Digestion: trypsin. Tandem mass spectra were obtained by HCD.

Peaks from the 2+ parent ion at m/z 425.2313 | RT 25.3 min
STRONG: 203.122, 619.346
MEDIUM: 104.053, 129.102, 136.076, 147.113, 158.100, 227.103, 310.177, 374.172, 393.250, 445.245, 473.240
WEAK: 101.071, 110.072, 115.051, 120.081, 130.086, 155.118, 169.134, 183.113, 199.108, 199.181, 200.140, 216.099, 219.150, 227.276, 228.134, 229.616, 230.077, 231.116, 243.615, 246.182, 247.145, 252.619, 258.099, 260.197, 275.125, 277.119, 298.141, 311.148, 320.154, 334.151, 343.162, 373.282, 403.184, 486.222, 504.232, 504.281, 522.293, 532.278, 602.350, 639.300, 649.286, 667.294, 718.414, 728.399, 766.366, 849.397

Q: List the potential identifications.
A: {"MVPEFVK": 0.99}

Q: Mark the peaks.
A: 203.122 is a2, 619.346 is y5, 374.172 is int. PEF, 227.103 is int. PE, 104.053 is immonium M, 147.113 is y1, 310.177 is y5 2+, 393.250 is y3, 129.102 is y1-H2O, 473.240 is int. VPEF, 522.293 is y4, 130.086 is y1-NH3, 231.116 is b2, 199.108 is int. PE-CO, 246.182 is y2, 219.150 is int. FV-CO, 718.414 is y6, 277.119 is int. EF, 504.281 is y4-H2O, 120.081 is immonium F, 247.145 is int. FV

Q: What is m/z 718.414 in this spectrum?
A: For m/z 718.414, the assignment is y6: the last 6 residues (VPEFVK), charge 1+.

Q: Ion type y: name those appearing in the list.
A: y1, y2, y3, y4, y5 and y6.